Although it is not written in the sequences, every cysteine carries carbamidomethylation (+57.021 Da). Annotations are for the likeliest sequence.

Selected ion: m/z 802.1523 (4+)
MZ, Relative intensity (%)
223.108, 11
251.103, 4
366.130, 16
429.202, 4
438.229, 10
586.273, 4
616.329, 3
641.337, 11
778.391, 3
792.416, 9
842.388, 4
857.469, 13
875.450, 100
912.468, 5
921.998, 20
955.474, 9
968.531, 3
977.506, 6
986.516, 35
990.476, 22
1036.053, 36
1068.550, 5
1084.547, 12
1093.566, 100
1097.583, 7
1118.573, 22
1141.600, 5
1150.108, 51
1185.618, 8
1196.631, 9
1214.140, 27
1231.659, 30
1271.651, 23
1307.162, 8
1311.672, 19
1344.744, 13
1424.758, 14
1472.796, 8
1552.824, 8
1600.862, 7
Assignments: 641.337 = y5, 778.391 = y6, 875.450 = y7, 438.229 = y7++, 990.476 = y8, 1118.573 = y9, 1231.659 = y10, 616.329 = y10++, 1344.744 = y11, 1472.796 = y12, 1600.862 = y13, 857.469 = y14++, 921.998 = y15++, 986.516 = y16++, 1036.053 = y17++, 1093.566 = y18++, 1150.108 = y19++, 1185.618 = y20++, 1214.140 = y21++, 1271.651 = y22++, 1307.162 = y23++, 251.103 = b2, 366.130 = b3, 792.416 = y13-NH3++, 977.506 = y16-H2O++, 1141.600 = y19-NH3++, 223.108 = a2
Peptide call: SYDLNADGAIDVEELQQIIKDPHSHEIR [99%]
Modified residues: none
Chemical formula: C138H217N39O49
Backbone bonds with an ion: 21 of 27
Protein's organism: Toxoplasma gondii
Observed mass: 3204.580 Da
Stretches of unproven order: S1-Y2, L4-N5, S24-R28

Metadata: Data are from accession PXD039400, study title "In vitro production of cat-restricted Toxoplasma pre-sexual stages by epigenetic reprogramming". Species listed for the study: Homo sapiens and Toxoplasma gondii RH. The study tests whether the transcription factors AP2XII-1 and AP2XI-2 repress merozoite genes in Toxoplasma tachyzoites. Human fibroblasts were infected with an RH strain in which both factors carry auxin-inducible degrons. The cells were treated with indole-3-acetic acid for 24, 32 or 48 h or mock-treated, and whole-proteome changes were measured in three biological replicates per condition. The peptides result from digestion with trypsin. Instrument = Q Exactive HF.